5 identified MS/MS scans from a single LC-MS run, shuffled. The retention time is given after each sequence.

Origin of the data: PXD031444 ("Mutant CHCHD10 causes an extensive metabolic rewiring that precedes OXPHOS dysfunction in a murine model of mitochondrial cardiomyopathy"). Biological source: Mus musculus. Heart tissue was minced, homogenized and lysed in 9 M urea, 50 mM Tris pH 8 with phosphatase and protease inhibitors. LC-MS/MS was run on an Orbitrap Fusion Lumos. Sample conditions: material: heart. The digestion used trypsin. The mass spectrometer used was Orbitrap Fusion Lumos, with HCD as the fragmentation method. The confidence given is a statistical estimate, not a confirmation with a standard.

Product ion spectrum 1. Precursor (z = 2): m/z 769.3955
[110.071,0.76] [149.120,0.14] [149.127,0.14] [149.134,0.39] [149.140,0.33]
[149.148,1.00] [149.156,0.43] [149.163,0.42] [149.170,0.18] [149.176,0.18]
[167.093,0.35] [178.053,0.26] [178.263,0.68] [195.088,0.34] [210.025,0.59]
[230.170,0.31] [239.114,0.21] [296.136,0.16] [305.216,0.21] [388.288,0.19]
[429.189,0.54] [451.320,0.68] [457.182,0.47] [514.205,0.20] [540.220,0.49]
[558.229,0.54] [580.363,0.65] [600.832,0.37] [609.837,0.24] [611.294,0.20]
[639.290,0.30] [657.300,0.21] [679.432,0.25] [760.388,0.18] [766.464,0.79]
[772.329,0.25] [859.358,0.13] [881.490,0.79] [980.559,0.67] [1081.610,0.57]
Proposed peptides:
1) DFGHTVDSVEK[TMTpro] - 99%
Annotation: 110.071 is imm. H, 167.093 is internal GH-CO, 195.088 is internal GH, 239.114 is internal HT, 296.136 is internal GHT, 305.216 is whole tag, 429.189 is a4, 451.320 is y1, 457.182 is b4, 540.220 is b5-H2O, 558.229 is b5, 580.363 is y2, 600.832 is y8-H2O^2, 609.837 is y8^2, 639.290 is b6-H2O, 657.300 is b6, 679.432 is y3, 760.388 is parent-H2O^2, 766.464 is y4, 772.329 is b7, 859.358 is b8, 881.490 is y5, 980.559 is y6, 1081.610 is y7
RT: 31.8 min

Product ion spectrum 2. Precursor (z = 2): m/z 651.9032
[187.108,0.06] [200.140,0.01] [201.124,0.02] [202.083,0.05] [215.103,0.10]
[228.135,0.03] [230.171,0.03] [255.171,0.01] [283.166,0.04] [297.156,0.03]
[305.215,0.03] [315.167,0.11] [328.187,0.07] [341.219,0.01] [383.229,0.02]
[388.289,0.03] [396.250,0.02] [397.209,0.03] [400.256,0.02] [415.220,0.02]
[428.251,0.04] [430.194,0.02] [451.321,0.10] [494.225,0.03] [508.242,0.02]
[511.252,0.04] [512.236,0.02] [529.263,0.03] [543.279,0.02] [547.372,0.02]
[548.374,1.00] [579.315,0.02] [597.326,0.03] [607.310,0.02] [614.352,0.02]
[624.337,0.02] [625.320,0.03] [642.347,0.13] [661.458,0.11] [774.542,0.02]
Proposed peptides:
1) DVLSNLIPK[TMTpro] - 99%
Annotation: 187.108 is a2, 200.140 is internal NL-CO, 201.124 is internal LS, 202.083 is internal SN, 215.103 is b2, 228.135 is internal NL, 297.156 is internal LSN-H2O, 305.215 is whole tag, 315.167 is internal LSN, 328.187 is b3, 341.219 is internal NLI, 397.209 is b4-H2O, 415.220 is b4, 428.251 is internal LSNL, 451.321 is y1, 511.252 is b5-H2O, 512.236 is b5-NH3, 529.263 is b5, 548.374 is y2, 614.352 is a6, 624.337 is b6-H2O, 625.320 is b6-NH3, 642.347 is b6, 661.458 is y3, 774.542 is y4
RT: 76.4 min

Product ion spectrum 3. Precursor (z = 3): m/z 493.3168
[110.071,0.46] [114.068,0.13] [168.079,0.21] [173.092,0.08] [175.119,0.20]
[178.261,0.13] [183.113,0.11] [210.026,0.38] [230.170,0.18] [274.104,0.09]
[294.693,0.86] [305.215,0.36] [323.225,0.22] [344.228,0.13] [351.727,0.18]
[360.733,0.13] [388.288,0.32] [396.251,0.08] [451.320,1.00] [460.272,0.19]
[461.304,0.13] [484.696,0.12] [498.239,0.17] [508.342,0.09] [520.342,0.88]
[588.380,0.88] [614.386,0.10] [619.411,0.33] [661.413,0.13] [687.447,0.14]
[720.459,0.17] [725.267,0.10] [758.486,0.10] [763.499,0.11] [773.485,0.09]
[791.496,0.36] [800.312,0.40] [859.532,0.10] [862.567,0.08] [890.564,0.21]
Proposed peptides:
1) SK[TMTpro]VTAVHK[TMTpro] - 99%
Annotation: 110.071 is imm. H, 173.092 is internal TA, 294.693 is y2^2, 305.215 is whole tag, 344.228 is y3^2, 351.727 is b4-H2O^2, 360.733 is b4^2, 396.251 is b5^2, 451.320 is y1, 520.342 is b2, 588.380 is y2, 619.411 is b3, 687.447 is y3, 720.459 is b4, 758.486 is y4, 763.499 is a5, 773.485 is b5-H2O, 791.496 is b5, 859.532 is y5, 862.567 is a6, 890.564 is b6
RT: 16.0 min

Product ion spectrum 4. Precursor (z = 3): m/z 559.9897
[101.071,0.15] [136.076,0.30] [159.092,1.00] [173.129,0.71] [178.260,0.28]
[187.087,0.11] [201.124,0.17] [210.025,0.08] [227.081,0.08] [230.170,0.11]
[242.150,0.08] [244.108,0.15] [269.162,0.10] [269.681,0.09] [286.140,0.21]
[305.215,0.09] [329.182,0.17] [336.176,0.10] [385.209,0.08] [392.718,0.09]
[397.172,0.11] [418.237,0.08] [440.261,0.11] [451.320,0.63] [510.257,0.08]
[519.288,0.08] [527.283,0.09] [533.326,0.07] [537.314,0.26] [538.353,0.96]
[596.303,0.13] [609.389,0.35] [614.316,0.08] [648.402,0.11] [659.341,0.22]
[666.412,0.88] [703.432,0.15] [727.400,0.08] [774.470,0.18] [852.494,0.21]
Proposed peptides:
1) SIQLDGLVWGASK[TMTpro] - 99%
Annotation: 101.071 is imm. Q, 159.092 is imm. W, 173.129 is a2, 201.124 is b2, 242.150 is internal IQ, 244.108 is internal WG, 269.681 is y2^2, 286.140 is internal LDG, 305.215 is whole tag, 329.182 is b3, 385.209 is internal DGLV, 418.237 is y5-NH3^2, 451.320 is y1, 538.353 is y2, 596.303 is b6-H2O, 609.389 is y3, 614.316 is b6, 648.402 is y4-H2O, 666.412 is y4, 727.400 is b7, 852.494 is y5
RT: 79.5 min

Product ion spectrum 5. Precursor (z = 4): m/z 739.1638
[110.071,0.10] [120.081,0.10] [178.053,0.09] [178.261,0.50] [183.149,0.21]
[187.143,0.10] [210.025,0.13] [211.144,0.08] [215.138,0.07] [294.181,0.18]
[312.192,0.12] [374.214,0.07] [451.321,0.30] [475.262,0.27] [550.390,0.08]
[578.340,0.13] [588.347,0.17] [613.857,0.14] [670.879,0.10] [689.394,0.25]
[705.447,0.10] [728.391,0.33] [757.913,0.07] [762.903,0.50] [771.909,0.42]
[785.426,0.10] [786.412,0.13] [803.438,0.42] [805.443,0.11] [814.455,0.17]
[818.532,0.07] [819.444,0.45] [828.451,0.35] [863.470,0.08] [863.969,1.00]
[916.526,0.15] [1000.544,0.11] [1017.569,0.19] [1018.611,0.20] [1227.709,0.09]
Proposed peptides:
1) [TMTpro]-STLVIAEHANDSLAPITLNTITAAGR - 99%
Annotation: 110.071 is imm. H, 183.149 is internal PI-CO, 187.143 is internal TL-CO, 211.144 is internal PI, 215.138 is internal TL, 294.181 is internal PIT-H2O, 312.192 is internal PIT, 374.214 is y4, 475.262 is y5, 578.340 is b8^2, 588.347 is y6, 613.857 is b9^2, 670.879 is b10^2, 689.394 is y7, 705.447 is b4, 728.391 is b11^2, 762.903 is b12-H2O^2, 771.909 is b12^2, 785.426 is y8-H2O, 786.412 is y8-NH3, 803.438 is y8, 818.532 is b5, 819.444 is b13-H2O^2, 828.451 is b13^2, 863.969 is b14^2, 916.526 is y9, 1000.544 is y10-NH3, 1017.569 is y10, 1018.611 is b7, 1227.709 is y12
RT: 85.1 min